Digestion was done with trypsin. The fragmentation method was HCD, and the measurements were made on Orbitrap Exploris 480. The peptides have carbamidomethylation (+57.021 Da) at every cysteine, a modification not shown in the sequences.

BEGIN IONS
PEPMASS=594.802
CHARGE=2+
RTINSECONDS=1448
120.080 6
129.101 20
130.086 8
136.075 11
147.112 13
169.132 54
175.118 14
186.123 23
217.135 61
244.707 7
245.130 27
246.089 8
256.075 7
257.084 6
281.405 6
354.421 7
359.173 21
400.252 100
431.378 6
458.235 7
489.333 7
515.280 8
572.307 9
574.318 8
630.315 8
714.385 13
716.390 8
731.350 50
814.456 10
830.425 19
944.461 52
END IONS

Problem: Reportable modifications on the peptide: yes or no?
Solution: Negative.

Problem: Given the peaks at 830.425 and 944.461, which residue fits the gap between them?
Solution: Gap of 114.036 observed, consistent with residue mass 114.043 for asparagine (N).

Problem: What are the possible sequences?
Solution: LMNVTDDPGVK
Certainty: firm, 99%

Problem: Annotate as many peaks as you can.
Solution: 147.11 -> y1 | 400.25 -> y4 | 515.28 -> y5 | 731.35 -> y7 | 830.43 -> y8 | 944.46 -> y9 | 245.13 -> b2 | 359.17 -> b3 | 458.24 -> b4 | 129.10 -> y1-H2O | 130.09 -> y1-NH3 | 217.14 -> a2 | 246.09 -> internal MN

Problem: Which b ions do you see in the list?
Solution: b2, b3 and b4.

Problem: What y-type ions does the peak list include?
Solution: y1, y4, y5, y7, y8 and y9.

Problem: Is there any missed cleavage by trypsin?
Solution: The peptide contains none.

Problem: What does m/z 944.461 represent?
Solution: Ion: y9. m/z: 944.461. Corresponds to the last 9 residues (NVTDDPGVK), charge 1+.